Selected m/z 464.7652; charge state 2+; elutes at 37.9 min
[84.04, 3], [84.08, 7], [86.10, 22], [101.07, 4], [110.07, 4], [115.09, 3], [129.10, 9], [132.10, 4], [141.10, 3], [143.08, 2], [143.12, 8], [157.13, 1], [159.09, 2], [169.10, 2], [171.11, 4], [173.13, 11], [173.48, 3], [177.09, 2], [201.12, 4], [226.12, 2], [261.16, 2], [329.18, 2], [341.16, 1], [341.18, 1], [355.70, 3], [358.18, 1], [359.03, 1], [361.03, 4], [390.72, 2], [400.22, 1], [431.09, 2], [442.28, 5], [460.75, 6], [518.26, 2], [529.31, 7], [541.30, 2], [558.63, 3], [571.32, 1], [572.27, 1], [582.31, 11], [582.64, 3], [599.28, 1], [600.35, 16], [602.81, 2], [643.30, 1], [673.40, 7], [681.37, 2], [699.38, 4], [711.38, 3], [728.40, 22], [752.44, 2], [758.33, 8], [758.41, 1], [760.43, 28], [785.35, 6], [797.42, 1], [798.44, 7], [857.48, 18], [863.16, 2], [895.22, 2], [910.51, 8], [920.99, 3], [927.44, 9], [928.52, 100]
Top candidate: SLQASPRGL
Match confidence: 99%
Mods: none
Bonds covered: 5 of 8
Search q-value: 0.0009
Protein match: Enhancer of mRNA-decapping protein 4 (EDC4, Q6P2E9)
Residues: 672-680
Protein's organism: Homo sapiens
Marked peaks: {"84.04": "immonium Q-NH3", "86.10": "immonium L/I", "101.07": "immonium Q", "132.10": "y1", "171.11": "y2-H2O", "173.13": "a2", "201.12": "b2", "329.18": "b3", "355.70": "y7-H2O++", "400.22": "b4", "442.28": "y4", "529.31": "y5", "600.35": "y6", "711.38": "y7-NH3", "728.40": "y7", "797.42": "b8", "928.52": "precursor"}

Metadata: The sample under study is from Homo sapiens. Recorded for this sample: run type: fraction series; strain: SK-N-MC expressing HLA-A*02:01; material: cells; health: Ewing sarcoma; treatment: untreated; extract: HLA class I peptides (bb7.2 immunoprecipitation); fraction: 4. No enzymatic digestion preceded the measurement of these peptides. Measurements were performed with Orbitrap Fusion as the instrument.